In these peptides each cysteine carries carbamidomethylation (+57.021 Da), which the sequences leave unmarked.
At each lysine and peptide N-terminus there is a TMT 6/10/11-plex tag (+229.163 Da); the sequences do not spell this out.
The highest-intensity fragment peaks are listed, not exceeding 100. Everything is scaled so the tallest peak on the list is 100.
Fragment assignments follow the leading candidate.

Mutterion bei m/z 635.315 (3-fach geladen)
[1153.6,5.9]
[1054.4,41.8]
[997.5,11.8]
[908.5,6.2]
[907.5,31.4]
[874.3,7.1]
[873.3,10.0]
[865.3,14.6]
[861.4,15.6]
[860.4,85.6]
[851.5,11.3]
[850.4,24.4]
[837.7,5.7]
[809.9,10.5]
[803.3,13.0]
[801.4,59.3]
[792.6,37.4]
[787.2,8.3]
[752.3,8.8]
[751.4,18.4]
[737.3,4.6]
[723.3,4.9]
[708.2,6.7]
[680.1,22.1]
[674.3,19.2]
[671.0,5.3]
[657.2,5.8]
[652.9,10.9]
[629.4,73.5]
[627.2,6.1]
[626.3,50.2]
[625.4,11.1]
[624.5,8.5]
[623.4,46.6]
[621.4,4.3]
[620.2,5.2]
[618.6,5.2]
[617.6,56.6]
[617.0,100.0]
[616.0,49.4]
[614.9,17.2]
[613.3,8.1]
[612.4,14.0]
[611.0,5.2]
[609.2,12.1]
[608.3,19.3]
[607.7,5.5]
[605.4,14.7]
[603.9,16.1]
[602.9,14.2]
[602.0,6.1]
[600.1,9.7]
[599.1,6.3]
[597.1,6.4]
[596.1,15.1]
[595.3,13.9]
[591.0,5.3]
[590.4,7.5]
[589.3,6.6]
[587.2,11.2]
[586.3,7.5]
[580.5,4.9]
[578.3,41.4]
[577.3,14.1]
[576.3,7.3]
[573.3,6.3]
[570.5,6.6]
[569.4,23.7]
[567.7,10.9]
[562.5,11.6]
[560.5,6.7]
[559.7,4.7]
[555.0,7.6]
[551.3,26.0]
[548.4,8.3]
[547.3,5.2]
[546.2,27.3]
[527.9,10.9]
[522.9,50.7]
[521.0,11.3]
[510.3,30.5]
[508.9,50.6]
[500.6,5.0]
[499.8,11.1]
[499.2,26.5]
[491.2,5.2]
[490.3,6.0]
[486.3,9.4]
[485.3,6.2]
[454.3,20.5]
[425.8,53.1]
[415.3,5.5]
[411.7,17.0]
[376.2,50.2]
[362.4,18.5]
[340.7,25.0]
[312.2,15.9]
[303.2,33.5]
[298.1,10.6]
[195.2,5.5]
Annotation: y(2) (303.2), y(5) (546.2), y(6) (674.3), y(7) (803.3), y(8) (860.4), y(9) (997.5), y(9)²⁺ (499.2), y(10) (1054.4), y(10)²⁺ (527.9), y(11) (1153.6), b(2) (415.3), b(3) (486.3), b(4) (623.4), b(4)²⁺ (312.2), b(5)²⁺ (340.7), b(6) (751.4), b(6)²⁺ (376.2), b(7) (850.4), b(7)²⁺ (425.8), b(8) (907.5), b(8)²⁺ (454.3), b(9)²⁺ (522.9), b(10)²⁺ (551.3), b(11)²⁺ (616.0), b(12)²⁺ (680.1), b(15)²⁺ (801.4), b(16)²⁺ (865.3), y(6)-NH3 (657.2), y(12)-H2O²⁺ (603.9), b(4)-H2O (605.4), b(15)-H2O²⁺ (792.6), a(4) (595.3), y(11)²⁺ or b(16)³⁺ (577.3), precursor-H2O³⁺ (629.4), y(5) 13C (547.3), b(4) 13C (624.5), b(6) 13C (752.3), b(7) 13C (851.5), y(8) 13C (861.4), b(8) 13C (908.5)
Rank 1: GQAHGAVGHGEQGGEQR - near certain
Mods: only the fixed ones | Theoretical neutral mass: 1902.9248 Da | Explained intensity: 56% | Backbone bonds with an ion: 13 of 16 | Protein match: N-terminal amino-acid N(alpha)-acetyltransferase NatA (Naa10, A0A8I6A9B2) | Residues: 211-227 | Protein's organism: Rattus norvegicus | Residues whose order the peaks leave open: G1-Q2, G13-E15

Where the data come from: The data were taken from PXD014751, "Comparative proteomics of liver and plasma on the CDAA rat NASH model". Taxonomy: Rattus norvegicus. Sample details: strain: Han Wistar (RjHan:WI); time: 12 weeks on diet; diet: CDAA and CSAA animals mixed in one TMT plex. Peptides were produced with trypsin as the protease. Which instrument and fragmentation? Orbitrap Fusion Lumos and CID. Expect fragment mass errors of up to 0.5 m/z.